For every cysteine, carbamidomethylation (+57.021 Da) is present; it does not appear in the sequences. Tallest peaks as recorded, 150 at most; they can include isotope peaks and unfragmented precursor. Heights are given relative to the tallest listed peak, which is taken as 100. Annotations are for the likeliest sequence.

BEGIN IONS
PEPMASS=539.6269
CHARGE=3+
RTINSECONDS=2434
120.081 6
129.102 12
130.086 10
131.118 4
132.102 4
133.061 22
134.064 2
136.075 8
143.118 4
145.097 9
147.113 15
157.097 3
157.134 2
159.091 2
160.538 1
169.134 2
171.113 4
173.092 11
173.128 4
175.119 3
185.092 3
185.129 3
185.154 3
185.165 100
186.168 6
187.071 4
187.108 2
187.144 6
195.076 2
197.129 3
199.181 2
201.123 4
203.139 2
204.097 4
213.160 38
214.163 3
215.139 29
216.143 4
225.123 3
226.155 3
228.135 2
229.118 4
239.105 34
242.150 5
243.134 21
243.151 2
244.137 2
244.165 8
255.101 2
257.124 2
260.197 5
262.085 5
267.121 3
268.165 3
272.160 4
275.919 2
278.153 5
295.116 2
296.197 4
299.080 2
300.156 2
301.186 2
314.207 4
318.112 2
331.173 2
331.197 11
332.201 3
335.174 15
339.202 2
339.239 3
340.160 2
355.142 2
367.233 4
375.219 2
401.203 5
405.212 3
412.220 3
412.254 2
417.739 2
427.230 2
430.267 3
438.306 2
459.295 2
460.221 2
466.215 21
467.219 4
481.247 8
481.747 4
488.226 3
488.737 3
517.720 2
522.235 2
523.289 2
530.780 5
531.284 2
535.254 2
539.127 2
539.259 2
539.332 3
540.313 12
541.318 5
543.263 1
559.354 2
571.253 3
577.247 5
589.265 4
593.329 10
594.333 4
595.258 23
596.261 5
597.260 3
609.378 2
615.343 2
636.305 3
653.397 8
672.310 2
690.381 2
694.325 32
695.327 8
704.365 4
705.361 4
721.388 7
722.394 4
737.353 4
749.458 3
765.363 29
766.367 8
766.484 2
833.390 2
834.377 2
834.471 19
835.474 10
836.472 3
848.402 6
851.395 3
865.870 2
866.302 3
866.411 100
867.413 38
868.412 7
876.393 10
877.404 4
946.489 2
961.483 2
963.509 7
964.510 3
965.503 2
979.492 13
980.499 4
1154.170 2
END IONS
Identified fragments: 129.102 y_1-H2O; 130.086 y_1-NH3; 147.113 y_1; 157.097 b_3 2+; 226.155 b_2; 260.197 y_2; 375.219 y_3; 427.230 b_4; 523.289 b_5-NH3; 535.254 y_4; 636.305 y_5; 653.397 b_6; 737.353 y_6; 749.458 b_7-NH3; 766.484 b_7; 851.395 y_7
Candidates, best first:
1) KPSNLLLNTTCDLK (tentative, 45%)
2) KPSNLLINTTCDLK (tentative, 45%)
Leucine and isoleucine cannot be told apart here.

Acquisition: Sample origin: Homo sapiens. Recorded for this sample: strain: SMS-CTR; material: rhabdomyosarcoma cell line; genotype: HRAS Q61K mutant; extract: multiplexed kinase inhibitor bead enrichment. The sample was digested using trypsin. Acquisition: HCD on Q Exactive HF.